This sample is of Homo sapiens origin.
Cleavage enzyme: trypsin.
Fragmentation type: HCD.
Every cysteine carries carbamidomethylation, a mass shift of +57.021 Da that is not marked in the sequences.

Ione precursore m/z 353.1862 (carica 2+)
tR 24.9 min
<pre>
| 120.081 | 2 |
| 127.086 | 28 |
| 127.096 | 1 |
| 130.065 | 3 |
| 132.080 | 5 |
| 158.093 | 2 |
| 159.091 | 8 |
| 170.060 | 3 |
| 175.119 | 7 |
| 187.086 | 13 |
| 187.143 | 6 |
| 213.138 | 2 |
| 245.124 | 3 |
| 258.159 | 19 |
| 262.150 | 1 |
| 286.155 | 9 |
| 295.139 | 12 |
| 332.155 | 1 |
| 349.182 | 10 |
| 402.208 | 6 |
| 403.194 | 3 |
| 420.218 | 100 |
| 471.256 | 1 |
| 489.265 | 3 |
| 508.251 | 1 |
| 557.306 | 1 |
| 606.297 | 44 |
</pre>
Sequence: VWASSR (firm, 99%)
Mods: none | Elemental formula: C31H48N10O9 | Precursor error: -3.9 ppm | Backbone bonds with an ion: 5 of 5 | Protein: Intron Large complex component GCFC2 (GCFC2, P16383) | Neutral mass: 704.358 Da | Residues whose order the peaks leave open: none
Peak annotations: 158.093 = y1-NH3+ | 159.091 = W immonium | 175.119 = y1+ | 245.124 = y2-NH3+ | 258.159 = a2+ | 262.150 = y2+ | 286.155 = b2+ | 295.139 = y5-NH3++ | 332.155 = y3-NH3+ | 349.182 = y3+ | 402.208 = y4-H2O+ | 403.194 = y4-NH3+ | 420.218 = y4+ | 606.297 = y5+